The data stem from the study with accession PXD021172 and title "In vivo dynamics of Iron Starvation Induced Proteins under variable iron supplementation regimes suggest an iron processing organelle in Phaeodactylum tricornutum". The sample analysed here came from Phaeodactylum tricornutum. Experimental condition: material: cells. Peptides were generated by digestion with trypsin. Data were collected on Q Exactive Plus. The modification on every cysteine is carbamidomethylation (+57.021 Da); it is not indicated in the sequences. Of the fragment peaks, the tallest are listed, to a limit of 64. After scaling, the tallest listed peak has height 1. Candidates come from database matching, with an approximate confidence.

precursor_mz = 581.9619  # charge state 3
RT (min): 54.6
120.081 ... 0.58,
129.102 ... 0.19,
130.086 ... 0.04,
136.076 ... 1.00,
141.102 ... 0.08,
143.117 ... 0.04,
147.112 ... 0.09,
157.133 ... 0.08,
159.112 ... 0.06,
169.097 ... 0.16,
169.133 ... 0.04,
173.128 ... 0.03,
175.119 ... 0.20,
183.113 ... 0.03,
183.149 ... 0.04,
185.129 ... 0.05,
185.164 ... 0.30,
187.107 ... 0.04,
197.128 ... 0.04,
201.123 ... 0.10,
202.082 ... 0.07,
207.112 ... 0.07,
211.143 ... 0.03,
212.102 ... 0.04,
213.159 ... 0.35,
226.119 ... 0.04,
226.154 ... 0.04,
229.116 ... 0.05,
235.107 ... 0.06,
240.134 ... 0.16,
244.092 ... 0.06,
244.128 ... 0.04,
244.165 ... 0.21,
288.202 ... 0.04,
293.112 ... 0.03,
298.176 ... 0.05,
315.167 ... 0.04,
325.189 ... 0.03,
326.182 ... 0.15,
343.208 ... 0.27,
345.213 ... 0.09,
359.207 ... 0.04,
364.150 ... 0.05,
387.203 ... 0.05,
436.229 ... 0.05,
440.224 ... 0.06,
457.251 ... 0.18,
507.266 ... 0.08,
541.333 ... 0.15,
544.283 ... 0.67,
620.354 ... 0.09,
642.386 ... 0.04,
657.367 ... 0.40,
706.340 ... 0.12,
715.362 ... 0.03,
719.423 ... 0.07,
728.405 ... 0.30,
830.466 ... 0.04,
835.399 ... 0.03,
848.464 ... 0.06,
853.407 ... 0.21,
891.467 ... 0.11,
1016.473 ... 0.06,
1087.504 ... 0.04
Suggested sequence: DKVYEAFYALSNPAR (99%)
Modified residues: none; Molecular formula: C80H118N20O24; Protein: Band 7 domain-containing protein (PTTT1_LOCUS53803, A0A8J9XAH0); Protein's organism: Phaeodactylum tricornutum; Measured neutral mass: 1742.864 Da; Residues the ladder does not order: D1-K2, V3-A6, P13-A14
Explained peaks: 120.081 is immonium F, 136.076 is immonium Y, 141.102 is internal PA-CO, 157.133 is internal AL-CO, 169.097 is internal PA, 173.128 is internal LS-CO, 175.119 is y(1), 183.113 is internal LS-H2O, 185.129 is internal AL, 201.123 is internal LS, 202.082 is internal SN, 207.112 is internal YA-CO, 212.102 is internal NP, 226.119 is b(2)-H2O, 235.107 is internal YA, 244.128 is b(2), 293.112 is internal YE, 315.167 is internal LSN, 325.189 is b(3)-H2O, 326.182 is y(3)-NH3, 343.208 is y(3), 364.150 is internal YEA, 440.224 is y(4)-NH3, 457.251 is y(4), 544.283 is y(5), 657.367 is y(6), 706.340 is b(6), 728.405 is y(7), 835.399 is b(7)-H2O, 853.407 is b(7), 891.467 is y(8), 1016.473 is b(8), 1087.504 is b(9)